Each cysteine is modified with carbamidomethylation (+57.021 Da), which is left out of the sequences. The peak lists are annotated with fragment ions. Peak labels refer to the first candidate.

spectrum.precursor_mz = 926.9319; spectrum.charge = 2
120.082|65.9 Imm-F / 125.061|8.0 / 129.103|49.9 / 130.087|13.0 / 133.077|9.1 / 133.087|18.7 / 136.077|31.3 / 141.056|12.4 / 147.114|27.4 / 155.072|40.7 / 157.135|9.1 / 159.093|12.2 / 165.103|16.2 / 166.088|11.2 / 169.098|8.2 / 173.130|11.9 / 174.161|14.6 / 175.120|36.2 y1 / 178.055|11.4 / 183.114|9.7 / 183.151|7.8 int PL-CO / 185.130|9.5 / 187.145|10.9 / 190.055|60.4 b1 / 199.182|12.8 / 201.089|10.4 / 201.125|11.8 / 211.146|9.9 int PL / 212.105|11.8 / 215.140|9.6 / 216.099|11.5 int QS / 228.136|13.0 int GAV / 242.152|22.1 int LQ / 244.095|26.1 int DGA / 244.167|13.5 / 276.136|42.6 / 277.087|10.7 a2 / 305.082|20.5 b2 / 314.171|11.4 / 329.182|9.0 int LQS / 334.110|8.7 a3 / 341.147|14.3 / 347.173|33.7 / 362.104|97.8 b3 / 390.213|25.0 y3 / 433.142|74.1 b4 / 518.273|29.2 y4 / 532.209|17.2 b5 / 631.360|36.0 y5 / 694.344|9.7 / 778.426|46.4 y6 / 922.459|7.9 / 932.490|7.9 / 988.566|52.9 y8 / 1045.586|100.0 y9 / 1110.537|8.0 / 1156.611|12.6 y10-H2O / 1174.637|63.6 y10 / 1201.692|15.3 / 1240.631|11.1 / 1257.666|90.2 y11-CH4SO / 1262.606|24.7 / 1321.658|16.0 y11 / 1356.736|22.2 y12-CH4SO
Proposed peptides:
1. (ac)-M(ox)DGAVM(ox)EGPLFLQSQR (confident, 99%)
Modified residues: acetylation on the N-terminus, oxidation on M1 and oxidation on M6; Chemical formula: C78H125N21O27S2; Error: -0.1 ppm; Share of listed intensity explained: 62%; Bonds covered: 13 of 15; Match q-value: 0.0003; Protein: Docking protein 1 (DOK1, Q99704); Position in protein: 1-16; Observed mass: 1851.849 Da; Residues whose order the peaks leave open: P9-L10, S14-Q15

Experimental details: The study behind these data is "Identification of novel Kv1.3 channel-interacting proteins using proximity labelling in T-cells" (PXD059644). organism=Homo sapiens. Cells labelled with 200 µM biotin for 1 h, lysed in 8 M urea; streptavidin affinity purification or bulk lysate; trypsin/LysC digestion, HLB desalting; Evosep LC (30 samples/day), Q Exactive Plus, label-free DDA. The sample: strain: Jurkat clone E6-1; material: cells; medium: RPMI-1640 with 10% FBS. The proteins were cleaved with trypsin. Fragment peaks have been charge-reduced to 1+ wherever their charge could be determined.